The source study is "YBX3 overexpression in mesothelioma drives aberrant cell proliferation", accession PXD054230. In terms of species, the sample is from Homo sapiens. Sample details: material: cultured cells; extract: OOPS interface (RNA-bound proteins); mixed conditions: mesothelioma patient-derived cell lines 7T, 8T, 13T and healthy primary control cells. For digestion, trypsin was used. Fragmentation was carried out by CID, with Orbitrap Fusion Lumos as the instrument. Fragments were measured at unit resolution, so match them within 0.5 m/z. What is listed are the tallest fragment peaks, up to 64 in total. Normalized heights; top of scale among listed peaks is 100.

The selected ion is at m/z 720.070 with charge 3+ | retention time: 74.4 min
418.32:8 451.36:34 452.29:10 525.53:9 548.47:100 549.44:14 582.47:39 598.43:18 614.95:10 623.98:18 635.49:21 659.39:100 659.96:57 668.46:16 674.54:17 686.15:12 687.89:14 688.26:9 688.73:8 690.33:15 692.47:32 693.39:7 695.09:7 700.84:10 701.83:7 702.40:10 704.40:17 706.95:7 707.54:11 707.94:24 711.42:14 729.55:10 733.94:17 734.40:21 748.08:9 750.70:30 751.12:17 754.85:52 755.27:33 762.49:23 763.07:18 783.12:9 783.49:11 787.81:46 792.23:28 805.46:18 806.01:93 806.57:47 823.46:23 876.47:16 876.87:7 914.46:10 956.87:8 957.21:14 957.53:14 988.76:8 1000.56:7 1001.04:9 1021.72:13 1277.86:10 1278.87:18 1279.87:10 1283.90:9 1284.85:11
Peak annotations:
y2	548.47
b11-H2O++	659.39
b14++	806.01
b9++	582.47
y1	451.36
y4	692.47
b13++	762.49
y5	823.46
y3	635.49
y5-H2O	805.46
b10-H2O++	623.98
b12++	733.94
b11++	668.46
y2 M+1	549.44
y1 M+1	452.29
b4-H2O	702.40
y4 M+1	693.39
First choice: (+304.21)-SQTVSAIATTAMGSPK(+304.21)
Confidence: 90%
Other possibilities: n/a
Monoisotopic mass: 2157.1960 Da | Backbone bonds with an ion: 6 of 15 | Taxon: Homo sapiens | Observed mass: 2157.188 Da | Order taken from the database: S1-T9, T10-A11